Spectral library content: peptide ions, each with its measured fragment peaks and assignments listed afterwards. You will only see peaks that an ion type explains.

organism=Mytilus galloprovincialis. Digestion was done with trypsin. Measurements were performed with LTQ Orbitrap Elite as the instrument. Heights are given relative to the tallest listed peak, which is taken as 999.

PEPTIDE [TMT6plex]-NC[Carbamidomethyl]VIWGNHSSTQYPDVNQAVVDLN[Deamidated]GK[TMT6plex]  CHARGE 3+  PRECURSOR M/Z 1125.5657
110.071 579 = imm. H
230.170 468 = intact tag
314.145 197 = NQA internal
433.297 614 = y2
504.245 169 = b2
548.320 324 = y3
603.311 415 = b3
661.407 291 = y4
716.398 669 = b4
776.437 606 = y5
875.503 738 = y6
959.491 350 = b6
974.563 247 = y7
1073.536 999 = b7
1156.629 246 = y9-NH3
1287.690 223 = y10
1598.851 297 = y13
Chance of being right: 99%

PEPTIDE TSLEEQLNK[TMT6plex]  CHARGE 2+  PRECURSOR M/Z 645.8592
101.071 47 = imm. Q
102.055 195 = imm. E
161.092 179 = a2
171.077 125 = b2-H2O
173.128 171 = SL-CO internal
189.087 293 = b2
201.123 153 = SL internal
215.139 129 = LE-CO internal
230.170 582 = intact tag
231.098 57 = EE-CO internal
240.098 102 = EQ-H2O internal
241.082 108 = EE-H2O internal
243.134 197 = LE internal
258.108 87 = EQ internal
259.092 96 = EE internal
284.161 343 = b3-H2O
302.172 59 = b3
330.167 54 = SLE internal
369.141 88 = EEQ-H2O internal
372.176 48 = LEE internal
376.276 480 = y1
387.152 65 = EEQ internal
413.204 40 = b4-H2O
431.214 83 = b4
473.292 160 = y2-NH3
490.319 999 = y2
586.378 50 = y3-NH3
603.403 844 = y3
714.434 323 = y4-NH3
731.462 457 = y4
842.495 123 = y5-H2O
843.485 76 = y5-NH3
860.502 473 = y5
971.533 97 = y6-H2O
989.545 269 = y6
Chance of being right: 99%

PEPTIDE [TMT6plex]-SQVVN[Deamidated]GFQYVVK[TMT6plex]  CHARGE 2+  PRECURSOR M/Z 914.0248
120.081 200 = imm. F
136.076 182 = imm. Y
230.170 868 = intact tag
292.128 71 = QY internal
317.203 193 = b1
362.207 74 = YVV internal
376.276 524 = y1
417.267 240 = a2
427.249 111 = b2-H2O
448.181 102 = N[Deamidated]GFQ internal
475.344 503 = y2
516.335 365 = a3
544.330 743 = b3
574.413 279 = y3
643.400 335 = b4
737.475 247 = y4
758.425 945 = b5
815.445 388 = b6
934.517 381 = a7
962.509 412 = b7
1069.620 353 = y7
1090.575 999 = b8
1184.641 399 = y8
1253.648 586 = b9
1283.711 347 = y9
1352.697 291 = b10
1423.783 123 = a11
1451.758 118 = b11
Chance of being right: 99%

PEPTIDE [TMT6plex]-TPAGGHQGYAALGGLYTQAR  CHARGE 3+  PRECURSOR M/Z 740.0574
101.071 70 = imm. Q
110.071 828 = imm. H
136.076 145 = imm. Y
175.119 143 = y1
186.088 74 = QG internal
229.130 35 = y2-NH3
230.170 182 = intact tag
265.120 34 = YT internal
283.141 40 = PAGG internal
292.130 44 = GYA internal
331.218 182 = b1
357.189 48 = y3-NH3
556.329 168 = b4
585.356 112 = a5
613.352 999 = b5
621.300 40 = y5-NH3
638.329 55 = y5
722.413 112 = a6
750.410 360 = b6
808.431 127 = y7
865.455 684 = y8
978.539 394 = y9
1049.577 609 = y10
1120.609 510 = y11
1283.672 119 = y12
1340.700 535 = y13
1451.738 166 = y14-NH3
1468.758 81 = y14
1469.751 136 = y14 isotope
Chance of being right: 99%